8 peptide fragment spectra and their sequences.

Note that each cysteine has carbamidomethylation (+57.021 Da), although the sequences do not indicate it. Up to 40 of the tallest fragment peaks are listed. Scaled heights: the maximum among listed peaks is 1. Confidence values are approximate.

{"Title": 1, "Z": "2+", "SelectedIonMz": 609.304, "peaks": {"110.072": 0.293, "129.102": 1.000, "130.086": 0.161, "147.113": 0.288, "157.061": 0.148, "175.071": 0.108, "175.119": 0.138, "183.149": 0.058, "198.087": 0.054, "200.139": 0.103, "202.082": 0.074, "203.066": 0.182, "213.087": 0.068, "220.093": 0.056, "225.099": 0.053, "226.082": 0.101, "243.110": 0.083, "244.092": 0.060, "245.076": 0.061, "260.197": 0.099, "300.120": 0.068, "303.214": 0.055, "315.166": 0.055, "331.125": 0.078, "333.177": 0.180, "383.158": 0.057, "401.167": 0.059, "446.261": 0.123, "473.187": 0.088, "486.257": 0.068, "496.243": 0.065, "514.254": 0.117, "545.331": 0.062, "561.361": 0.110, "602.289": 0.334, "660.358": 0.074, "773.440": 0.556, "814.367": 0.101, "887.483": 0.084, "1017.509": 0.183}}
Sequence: SDQNPDSTLIK - 0.99
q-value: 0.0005
Matched peaks: 147.113 (y1) | 260.197 (y2) | 561.361 (y5) | 773.440 (y7) | 887.483 (y8) | 203.066 (b2) | 331.125 (b3) | 129.102 (y1-H2O) | 130.086 (y1-NH3) | 175.071 (a2) | 300.120 (int. PDS) | 401.167 (int. PDST) | 514.254 (int. PDSTL)

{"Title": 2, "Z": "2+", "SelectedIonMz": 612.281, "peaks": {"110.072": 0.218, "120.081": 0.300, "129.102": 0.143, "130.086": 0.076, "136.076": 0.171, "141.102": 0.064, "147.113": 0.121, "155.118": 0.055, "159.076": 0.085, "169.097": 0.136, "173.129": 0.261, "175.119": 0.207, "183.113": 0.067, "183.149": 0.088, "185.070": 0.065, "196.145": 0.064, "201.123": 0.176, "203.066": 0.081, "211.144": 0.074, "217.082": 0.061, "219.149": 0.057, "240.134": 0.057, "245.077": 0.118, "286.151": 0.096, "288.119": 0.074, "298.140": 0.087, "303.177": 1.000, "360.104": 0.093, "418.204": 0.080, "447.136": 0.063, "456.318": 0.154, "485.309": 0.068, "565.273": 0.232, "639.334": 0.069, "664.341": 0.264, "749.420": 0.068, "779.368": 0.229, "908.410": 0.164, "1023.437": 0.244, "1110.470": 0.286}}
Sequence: LSDEDVFDQR - 0.99
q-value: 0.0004
Matched peaks: 175.119 (y1) | 303.177 (y2) | 418.204 (y3) | 565.273 (y4) | 664.341 (y5) | 779.368 (y6) | 908.410 (y7) | 1023.437 (y8) | 1110.470 (y9) | 201.123 (b2) | 286.151 (y2-NH3) | 183.113 (b2-H2O) | 298.140 (b3-H2O) | 173.129 (a2) | 203.066 (int. SD) | 217.082 (int. DE-CO) | 245.077 (int. DE) | 360.104 (int. DED) | 447.136 (int. SDED) | 120.081 (imm(F))

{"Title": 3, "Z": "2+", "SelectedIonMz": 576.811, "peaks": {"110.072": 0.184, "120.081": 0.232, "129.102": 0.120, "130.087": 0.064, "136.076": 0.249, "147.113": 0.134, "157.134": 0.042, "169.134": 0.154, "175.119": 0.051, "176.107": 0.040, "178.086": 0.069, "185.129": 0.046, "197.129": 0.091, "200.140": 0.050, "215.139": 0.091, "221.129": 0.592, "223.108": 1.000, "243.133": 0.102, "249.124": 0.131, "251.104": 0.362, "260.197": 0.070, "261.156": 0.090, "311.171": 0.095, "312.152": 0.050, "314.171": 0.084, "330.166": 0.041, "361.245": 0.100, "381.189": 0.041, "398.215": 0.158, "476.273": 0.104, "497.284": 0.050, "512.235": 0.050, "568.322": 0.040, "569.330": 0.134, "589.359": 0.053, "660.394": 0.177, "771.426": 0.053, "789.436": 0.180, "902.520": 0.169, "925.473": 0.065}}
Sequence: SYLEAIDTLK - 0.99
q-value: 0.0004
Matched peaks: 147.113 (y1) | 260.197 (y2) | 361.245 (y3) | 476.273 (y4) | 589.359 (y5) | 660.394 (y6) | 789.436 (y7) | 902.520 (y8) | 251.104 (b2) | 129.102 (y1-H2O) | 130.087 (y1-NH3) | 771.426 (y7-H2O) | 223.108 (a2) | 157.134 (int. AI-CO) | 185.129 (int. AI) | 197.129 (int. TL-H2O) | 215.139 (int. TL) | 243.133 (int. LE) | 314.171 (int. LEA) | 330.166 (int. IDT) | 136.076 (imm(Y))

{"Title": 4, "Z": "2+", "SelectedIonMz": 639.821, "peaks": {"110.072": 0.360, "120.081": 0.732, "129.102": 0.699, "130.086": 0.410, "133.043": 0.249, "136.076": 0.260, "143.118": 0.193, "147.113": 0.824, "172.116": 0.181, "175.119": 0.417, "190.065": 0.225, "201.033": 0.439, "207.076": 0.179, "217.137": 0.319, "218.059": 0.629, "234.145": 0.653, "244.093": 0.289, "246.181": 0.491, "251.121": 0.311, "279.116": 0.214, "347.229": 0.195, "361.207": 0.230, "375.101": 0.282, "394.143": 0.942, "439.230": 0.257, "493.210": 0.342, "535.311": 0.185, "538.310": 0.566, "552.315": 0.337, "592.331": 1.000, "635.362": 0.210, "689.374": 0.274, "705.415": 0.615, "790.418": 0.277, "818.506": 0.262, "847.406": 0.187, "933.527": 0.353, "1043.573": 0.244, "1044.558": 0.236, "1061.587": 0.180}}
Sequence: GCQDLLGSTISK - 0.99
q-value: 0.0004
Matched peaks: 147.113 (y1) | 234.145 (y2) | 347.229 (y3) | 535.311 (y5) | 592.331 (y6) | 705.415 (y7) | 818.506 (y8) | 933.527 (y9) | 1061.587 (y10) | 218.059 (b2) | 129.102 (y1-H2O) | 130.086 (y1-NH3) | 1043.573 (y10-H2O) | 1044.558 (y10-NH3) | 190.065 (a2) | 133.043 (imm(C(cam)))

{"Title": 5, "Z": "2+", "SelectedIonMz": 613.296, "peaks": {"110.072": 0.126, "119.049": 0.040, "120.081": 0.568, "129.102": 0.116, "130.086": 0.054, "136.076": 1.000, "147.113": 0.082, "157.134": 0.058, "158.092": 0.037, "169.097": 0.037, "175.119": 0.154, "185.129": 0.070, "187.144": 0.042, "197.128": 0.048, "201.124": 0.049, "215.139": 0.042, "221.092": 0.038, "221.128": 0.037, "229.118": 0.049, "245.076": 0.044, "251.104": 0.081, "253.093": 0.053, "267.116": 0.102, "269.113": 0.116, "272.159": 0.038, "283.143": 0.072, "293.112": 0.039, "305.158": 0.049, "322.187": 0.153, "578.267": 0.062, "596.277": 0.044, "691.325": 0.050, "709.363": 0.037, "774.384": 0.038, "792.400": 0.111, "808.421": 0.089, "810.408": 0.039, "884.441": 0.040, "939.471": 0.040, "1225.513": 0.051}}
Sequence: GNHTSVLTFYS - 0.90
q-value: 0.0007
Matched peaks: 269.113 (y2) | 596.277 (b6) | 709.363 (b7) | 810.408 (b8) | 251.104 (y2-H2O) | 578.267 (b6-H2O) | 792.400 (b8-H2O) | 939.471 (b9-H2O) | 187.144 (int. LT-CO) | 197.128 (int. LT-H2O) | 215.139 (int. LT) | 110.072 (imm(H)) | 120.081 (imm(F)) | 136.076 (imm(Y))

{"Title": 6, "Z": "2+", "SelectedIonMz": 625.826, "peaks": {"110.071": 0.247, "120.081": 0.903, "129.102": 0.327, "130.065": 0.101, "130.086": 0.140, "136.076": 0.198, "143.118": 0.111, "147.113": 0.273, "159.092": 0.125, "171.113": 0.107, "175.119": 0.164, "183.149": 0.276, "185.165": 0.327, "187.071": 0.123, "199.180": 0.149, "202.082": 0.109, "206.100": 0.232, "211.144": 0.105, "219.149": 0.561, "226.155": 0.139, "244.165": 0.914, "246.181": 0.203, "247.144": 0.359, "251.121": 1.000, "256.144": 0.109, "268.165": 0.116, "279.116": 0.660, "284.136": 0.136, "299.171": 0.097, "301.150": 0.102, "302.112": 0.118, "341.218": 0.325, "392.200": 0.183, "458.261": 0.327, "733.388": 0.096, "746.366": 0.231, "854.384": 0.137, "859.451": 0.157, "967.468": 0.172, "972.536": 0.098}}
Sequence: MFLISNVSDPK - 0.99
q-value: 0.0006
Matched peaks: 147.113 (y1) | 244.165 (y2) | 746.366 (y7) | 859.451 (y8) | 972.536 (y9) | 279.116 (b2) | 392.200 (b3) | 129.102 (y1-H2O) | 130.086 (y1-NH3) | 226.155 (y2-H2O) | 251.121 (a2) | 202.082 (int. SN) | 301.150 (int. SNV) | 120.081 (imm(F))

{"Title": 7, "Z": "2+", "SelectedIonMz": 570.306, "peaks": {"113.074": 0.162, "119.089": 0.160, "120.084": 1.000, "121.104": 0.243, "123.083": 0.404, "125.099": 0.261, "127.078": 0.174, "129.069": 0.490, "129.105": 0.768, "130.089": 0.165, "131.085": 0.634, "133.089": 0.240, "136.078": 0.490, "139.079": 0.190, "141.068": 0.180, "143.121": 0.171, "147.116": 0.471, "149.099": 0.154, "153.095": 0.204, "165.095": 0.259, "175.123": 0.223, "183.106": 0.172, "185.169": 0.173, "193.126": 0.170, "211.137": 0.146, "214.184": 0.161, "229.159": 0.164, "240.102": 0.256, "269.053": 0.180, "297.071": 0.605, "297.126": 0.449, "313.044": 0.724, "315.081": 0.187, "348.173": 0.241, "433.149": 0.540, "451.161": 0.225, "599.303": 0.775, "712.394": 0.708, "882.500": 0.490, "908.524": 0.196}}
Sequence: QELDIKHEK - 0.90
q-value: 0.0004
Matched peaks: 882.500 (y7) | 599.303 (b5) | 240.102 (b2-H2O)

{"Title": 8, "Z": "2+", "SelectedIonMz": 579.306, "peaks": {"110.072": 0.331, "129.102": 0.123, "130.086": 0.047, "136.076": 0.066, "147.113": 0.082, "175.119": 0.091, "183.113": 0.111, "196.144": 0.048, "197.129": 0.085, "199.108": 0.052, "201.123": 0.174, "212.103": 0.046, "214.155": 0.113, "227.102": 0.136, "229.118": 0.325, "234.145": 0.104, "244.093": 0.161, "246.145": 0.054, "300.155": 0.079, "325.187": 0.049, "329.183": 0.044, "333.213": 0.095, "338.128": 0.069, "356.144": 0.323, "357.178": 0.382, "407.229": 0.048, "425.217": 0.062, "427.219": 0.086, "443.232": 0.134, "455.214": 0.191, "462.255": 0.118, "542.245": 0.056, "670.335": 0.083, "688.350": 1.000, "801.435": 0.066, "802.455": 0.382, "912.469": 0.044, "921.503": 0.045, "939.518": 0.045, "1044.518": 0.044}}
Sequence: LDQIPEEVSK - 0.99
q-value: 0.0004
Matched peaks: 147.113 (y1) | 234.145 (y2) | 333.213 (y3) | 462.255 (y4) | 688.350 (y6) | 801.435 (y7) | 1044.518 (y9) | 229.118 (b2) | 357.178 (b3) | 129.102 (y1-H2O) | 130.086 (y1-NH3) | 670.335 (y6-H2O) | 912.469 (y8-NH3) | 201.123 (a2) | 329.183 (a3) | 199.108 (int. PE-CO) | 227.102 (int. PE) | 244.093 (int. DQ) | 356.144 (int. PEE) | 455.214 (int. PEEV) | 542.245 (int. PEEVS)

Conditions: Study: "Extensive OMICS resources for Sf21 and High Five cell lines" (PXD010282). The study's record names Spodoptera frugiperda and Trichoplusia ni. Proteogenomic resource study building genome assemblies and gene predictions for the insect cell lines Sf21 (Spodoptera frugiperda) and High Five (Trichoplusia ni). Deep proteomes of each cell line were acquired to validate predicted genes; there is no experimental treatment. Proteins were subjected to digestion with trypsin. Fragments with a clear isotope pattern were recalculated as singly charged ions.